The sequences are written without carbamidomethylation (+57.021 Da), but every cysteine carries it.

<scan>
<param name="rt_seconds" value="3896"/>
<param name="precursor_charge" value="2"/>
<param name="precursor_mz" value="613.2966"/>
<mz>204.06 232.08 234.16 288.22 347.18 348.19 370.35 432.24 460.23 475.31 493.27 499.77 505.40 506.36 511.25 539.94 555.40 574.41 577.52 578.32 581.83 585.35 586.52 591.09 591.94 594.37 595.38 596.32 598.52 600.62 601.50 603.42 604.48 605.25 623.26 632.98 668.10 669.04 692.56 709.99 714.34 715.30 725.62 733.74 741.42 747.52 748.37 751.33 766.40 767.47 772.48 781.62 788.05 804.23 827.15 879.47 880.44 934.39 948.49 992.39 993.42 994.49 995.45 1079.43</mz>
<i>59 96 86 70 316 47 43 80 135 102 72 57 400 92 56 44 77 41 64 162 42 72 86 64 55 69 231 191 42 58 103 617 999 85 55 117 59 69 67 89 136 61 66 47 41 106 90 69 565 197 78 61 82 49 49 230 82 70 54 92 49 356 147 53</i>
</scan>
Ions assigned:
234.16: y2 +SK
475.31: y4 +QL
603.42: y5 +Q
766.40: y6 +Y
879.47: y7 +L
994.49: y8 +D
232.08: b2 +CA
460.23: b4 +DL
623.26: b5 +Y
751.33: b6 +Q
992.39: b8 +QL
1079.43: b9 +S
585.35: y5-18
204.06: a2
432.24: a4
347.18: y3 or b3
604.48: precursor-18^2+
767.47: y6 13C
880.44: y7 13C
993.42: b8 13C
995.45: y8 13C
Ranking: {"CADLYQQLSK": "99%"}
PTMs: only the fixed ones
Chemical formula: C52H84N14O18S
Calculated mass: 1224.5809 Da
Intensity explained: 55%
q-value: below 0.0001
Precursor neutral mass: 1224.579 Da
Residues the ladder does not order: C1-A2, Q7-L8

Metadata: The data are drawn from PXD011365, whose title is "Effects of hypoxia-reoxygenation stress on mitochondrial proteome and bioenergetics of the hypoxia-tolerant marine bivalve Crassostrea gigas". Sample origin: Magallana gigas. Experimental condition: material: gill mitochondria; extract: phosphoprotein-enriched mitochondrial proteins. Digest: trypsin. Fragmentation = CID. Fragments were measured at unit resolution, so match them within 0.5 m/z.